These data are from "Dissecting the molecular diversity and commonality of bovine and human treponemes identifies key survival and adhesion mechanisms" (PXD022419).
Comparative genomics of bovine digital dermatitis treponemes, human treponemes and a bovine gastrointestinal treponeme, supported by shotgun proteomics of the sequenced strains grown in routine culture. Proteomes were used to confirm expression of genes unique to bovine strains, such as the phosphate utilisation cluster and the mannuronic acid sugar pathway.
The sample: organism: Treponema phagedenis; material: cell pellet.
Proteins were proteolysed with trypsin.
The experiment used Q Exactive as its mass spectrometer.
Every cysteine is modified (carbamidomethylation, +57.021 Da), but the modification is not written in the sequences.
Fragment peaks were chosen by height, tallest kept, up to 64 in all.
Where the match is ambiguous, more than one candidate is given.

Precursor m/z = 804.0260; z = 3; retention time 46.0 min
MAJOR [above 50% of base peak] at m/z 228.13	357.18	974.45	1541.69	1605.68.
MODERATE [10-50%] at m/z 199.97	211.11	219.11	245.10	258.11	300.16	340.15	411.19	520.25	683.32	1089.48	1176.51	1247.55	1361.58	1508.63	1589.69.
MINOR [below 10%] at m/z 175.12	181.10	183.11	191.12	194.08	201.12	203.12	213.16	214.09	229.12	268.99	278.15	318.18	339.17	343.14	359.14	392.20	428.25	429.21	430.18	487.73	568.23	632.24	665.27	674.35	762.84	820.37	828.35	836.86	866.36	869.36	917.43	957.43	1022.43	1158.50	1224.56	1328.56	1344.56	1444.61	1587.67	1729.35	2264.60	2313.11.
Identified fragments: 278.15 (y2); 392.20 (y3); 520.25 (y5); 683.32 (y6); 820.37 (y7); 917.43 (y8); 974.45 (y9); 487.73 (y9^2); 1089.48 (y10); 1176.51 (y11); 1247.55 (y12); 1361.58 (y13); 1508.63 (y14); 1605.68 (y15); 228.13 (b2); 357.18 (b3); 674.35 (b6); 957.43 (y9-NH3); 1158.50 (y11-H2O); 1344.56 (y13-NH3); 1541.69 (y15-CH4SO); 1587.67 (y15-H2O); 211.11 (b2-NH3); 339.17 (b3-H2O); 340.15 (b3-NH3); 191.12 (internal-AF-CO); 201.12 (internal-EV-CO); 219.11 (internal-AF); 229.12 (internal-EV); 245.10 (internal-PM[Oxidation]); 258.11 (internal-QE); 300.16 (internal-EVA); 318.18 (internal-VAF); 359.14 (internal-PM[Oxidation]N); 430.18 (internal-PM[Oxidation]NA); 632.24 (internal-PM[Oxidation]NASD)
Candidates, best first:
1) VQEVAFMPM[Oxidation]NASDGPHYGANMK - 80%
2) VQEVAFM[Oxidation]PMNASDGPHYGANMK - 15%
Same sequence; the site is what is uncertain.
From protein: 34 kDa membrane antigen (tpd, A0A0B7H054)
Observed mass: 2409.056 Da